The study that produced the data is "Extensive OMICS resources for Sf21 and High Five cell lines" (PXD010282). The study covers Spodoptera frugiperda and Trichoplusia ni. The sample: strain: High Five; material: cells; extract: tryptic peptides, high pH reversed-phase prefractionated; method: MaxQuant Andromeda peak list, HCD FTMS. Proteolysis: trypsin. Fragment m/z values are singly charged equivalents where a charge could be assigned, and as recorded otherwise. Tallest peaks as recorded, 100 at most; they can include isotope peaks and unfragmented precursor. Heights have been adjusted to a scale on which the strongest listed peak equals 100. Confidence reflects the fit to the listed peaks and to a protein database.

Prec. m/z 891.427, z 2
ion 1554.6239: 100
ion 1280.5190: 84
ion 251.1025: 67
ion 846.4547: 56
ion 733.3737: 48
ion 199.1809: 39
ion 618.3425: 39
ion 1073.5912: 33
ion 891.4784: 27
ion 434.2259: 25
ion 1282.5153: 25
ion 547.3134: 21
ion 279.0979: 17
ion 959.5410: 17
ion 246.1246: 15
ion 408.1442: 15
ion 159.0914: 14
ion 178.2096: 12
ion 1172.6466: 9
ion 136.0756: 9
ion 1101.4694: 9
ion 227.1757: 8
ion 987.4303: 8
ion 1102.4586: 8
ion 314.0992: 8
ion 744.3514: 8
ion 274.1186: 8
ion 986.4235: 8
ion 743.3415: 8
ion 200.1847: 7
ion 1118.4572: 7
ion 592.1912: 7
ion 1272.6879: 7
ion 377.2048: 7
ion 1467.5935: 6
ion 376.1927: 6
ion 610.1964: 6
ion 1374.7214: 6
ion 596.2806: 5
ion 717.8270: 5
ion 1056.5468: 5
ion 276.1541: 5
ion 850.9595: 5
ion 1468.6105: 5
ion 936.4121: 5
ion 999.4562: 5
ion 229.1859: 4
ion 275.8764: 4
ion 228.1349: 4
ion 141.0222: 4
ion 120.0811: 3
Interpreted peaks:
136.0756,imm Y
199.1809,internal IL-CO
200.1847,internal IL-CO iso1
227.1757,internal IL
228.1349,internal NI
251.1025,a2+
276.1541,y2+
279.0979,b2+
377.2048,y3+
408.1442,b3+
434.2259,y4+
547.3134,y5+
592.1912,b5-H2O+
610.1964,b5+
618.3425,y6+
733.3737,y7+
846.4547,y8+
936.4121,b8+
959.5410,y9+
1056.5468,y10-NH3+
1073.5912,y10+
1172.6466,y11+
1374.7214,y13+
Candidates: {"DYEDSVNILN[Deamidated]ALGTEK": "almost certain, 99%"}
Modifications: deamidation on N10
Formula: C76H120N18O31
Calculated monoisotopic mass: 1780.8367 Da
Cleavages seen: 12 of 15
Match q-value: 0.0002
Species: Trichoplusia ni
Order not shown by the fragments: D1-Y2, D4-S5, E15-K16